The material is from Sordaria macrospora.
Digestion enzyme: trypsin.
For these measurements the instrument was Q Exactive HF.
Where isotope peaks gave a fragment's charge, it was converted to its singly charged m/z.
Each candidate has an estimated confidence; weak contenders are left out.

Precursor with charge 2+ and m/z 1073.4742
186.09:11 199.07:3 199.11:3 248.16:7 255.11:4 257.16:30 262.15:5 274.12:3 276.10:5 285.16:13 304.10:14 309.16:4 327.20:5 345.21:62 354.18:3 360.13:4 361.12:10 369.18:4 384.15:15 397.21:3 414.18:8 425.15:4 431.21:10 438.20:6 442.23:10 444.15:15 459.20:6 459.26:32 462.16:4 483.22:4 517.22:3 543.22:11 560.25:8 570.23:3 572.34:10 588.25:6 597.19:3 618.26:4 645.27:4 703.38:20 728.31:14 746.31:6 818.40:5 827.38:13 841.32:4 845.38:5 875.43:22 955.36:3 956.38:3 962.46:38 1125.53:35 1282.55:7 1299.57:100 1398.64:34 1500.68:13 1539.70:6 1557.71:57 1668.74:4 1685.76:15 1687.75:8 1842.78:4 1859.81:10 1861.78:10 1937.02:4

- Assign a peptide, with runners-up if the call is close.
  AGGVC(pam)EGTVC(cam)YSGDM(ox)LNPTK, probable, 90%

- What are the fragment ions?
  y2 = 248.16, y3 = 345.21, y4 = 459.26, y5 = 572.34, y15 = 1687.75, y16 = 1861.78, b3 = 186.09, b4 = 285.16, b5 = 459.20, b6 = 588.25, b7 = 645.27, b8 = 746.31, b9 = 845.38, y3-H2O = 327.20, y4-NH3 = 442.23, b6-H2O = 570.23, b8-H2O = 728.31, b9-H2O = 827.38, a4 = 257.16, a5 = 431.21, a6 = 560.25, internal-C(pam)EG = 361.12, internal-C(pam)EGT = 462.16

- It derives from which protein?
  Pyruvate carboxylase (SMACR_05967, A0A8S8ZUM7), residues 669 to 688.

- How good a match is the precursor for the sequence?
  Calc. m/z 1073.4661, error +7.5 ppm.

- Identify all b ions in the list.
  b3, b4, b5, b6, b7, b8 and b9.

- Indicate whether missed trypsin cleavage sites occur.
  Missed sites: 0.